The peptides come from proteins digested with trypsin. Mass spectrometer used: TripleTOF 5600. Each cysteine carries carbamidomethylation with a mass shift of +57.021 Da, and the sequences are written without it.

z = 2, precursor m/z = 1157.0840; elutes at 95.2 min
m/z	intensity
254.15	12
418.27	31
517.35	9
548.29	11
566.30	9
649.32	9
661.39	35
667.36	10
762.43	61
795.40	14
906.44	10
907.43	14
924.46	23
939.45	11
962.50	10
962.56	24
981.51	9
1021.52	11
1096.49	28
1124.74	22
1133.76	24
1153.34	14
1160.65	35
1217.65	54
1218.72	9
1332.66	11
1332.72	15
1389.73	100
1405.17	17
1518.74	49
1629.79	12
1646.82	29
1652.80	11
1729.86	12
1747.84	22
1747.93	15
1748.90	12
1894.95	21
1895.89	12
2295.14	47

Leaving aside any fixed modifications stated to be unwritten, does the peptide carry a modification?
No modification to report.

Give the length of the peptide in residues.
The peptide has 23 residues.

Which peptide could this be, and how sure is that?
GTIFFTQEGDGPTTVTGSVTGLK (99%)

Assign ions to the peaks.
y15 = 1389.73; y8 = 762.43; y13 = 1217.65; y16 = 1518.74; y7 = 661.39; y12 = 1160.65; y4 = 418.27; y17 = 1646.82; b10 = 1096.49; y10 = 962.56; b8 = 924.46; y19 = 1894.95; y14 = 1332.72; b7 = 795.40; b8-NH3 = 907.43; b3-H2O = 254.15; y17-NH3 = 1629.79; y18-H2O = 1729.86; b19 = 1895.89; b5-H2O = 548.29; y19-NH3²⁺ = 939.45; y20²⁺ = 1021.52; b16 = 1652.80; b6 = 667.36; b8-H2O = 906.44; b5 = 566.30

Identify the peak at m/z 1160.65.
The signal at m/z 1160.65 corresponds to y12, namely the last 12 residues (PTTVTGSVTGLK), charge 1+.